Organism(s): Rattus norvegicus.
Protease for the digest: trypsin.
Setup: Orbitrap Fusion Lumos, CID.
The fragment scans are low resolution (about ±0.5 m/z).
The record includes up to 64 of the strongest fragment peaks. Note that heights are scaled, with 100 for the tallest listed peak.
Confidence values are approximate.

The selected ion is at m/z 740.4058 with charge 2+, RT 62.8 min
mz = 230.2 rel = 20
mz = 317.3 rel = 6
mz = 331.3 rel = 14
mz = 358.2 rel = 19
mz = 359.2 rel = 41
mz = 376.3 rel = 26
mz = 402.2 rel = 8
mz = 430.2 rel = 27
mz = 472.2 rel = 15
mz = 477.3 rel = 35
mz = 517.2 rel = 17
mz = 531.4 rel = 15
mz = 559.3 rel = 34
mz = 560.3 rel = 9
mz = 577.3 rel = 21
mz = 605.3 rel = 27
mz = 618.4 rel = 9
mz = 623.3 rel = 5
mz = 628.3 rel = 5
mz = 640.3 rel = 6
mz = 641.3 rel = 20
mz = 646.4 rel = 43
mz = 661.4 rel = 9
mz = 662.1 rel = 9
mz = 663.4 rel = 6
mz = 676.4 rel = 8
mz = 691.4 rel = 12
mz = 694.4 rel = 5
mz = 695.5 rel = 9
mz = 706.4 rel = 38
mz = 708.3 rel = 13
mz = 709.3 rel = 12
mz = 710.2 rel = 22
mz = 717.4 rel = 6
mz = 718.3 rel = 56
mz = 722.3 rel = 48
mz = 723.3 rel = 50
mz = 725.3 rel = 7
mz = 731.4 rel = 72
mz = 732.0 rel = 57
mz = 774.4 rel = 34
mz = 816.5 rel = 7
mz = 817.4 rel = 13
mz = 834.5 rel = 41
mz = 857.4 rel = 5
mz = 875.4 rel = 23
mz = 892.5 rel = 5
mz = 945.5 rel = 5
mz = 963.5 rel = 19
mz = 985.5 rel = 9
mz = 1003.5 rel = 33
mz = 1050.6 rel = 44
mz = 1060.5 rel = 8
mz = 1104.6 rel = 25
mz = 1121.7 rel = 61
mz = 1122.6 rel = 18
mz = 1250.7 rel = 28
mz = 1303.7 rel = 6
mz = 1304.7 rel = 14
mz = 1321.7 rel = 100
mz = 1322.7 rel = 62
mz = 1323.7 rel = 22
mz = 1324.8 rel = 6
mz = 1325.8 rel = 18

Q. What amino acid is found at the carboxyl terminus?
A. Lysine, K.

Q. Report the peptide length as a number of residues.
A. It contains 9 residues.

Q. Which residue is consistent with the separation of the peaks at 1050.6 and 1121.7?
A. A residue mass of 71.0, that of alanine (A), matches the observed gap of 71.1.

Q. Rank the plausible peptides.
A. (tmt)-EASEQTQTK(tmt)
Match probability: 0.99

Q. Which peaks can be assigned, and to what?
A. {"y1+": 376.3, "y2+": 477.3, "y3+": 605.3, "y4+": 706.4, "y5+": 834.5, "y6+": 963.5, "y7+": 1050.6, "y8+": 1121.7, "b1+": 359.2, "b2+": 430.2, "b3+": 517.2, "b4+": 646.4, "b5+": 774.4, "b6+": 875.4, "b7+": 1003.5, "b8+": 1104.6, "y1-H2O+": 358.2, "y5-H2O+": 816.5, "y5-NH3+": 817.4, "y6-H2O+": 945.5, "b4-H2O+": 628.3, "b6-H2O+": 857.4, "b7-H2O+": 985.5, "a1+": 331.3, "a2+": 402.2, "a4+": 618.4, "parent-H2O++": 731.4, "y8+ M+1": 1122.6}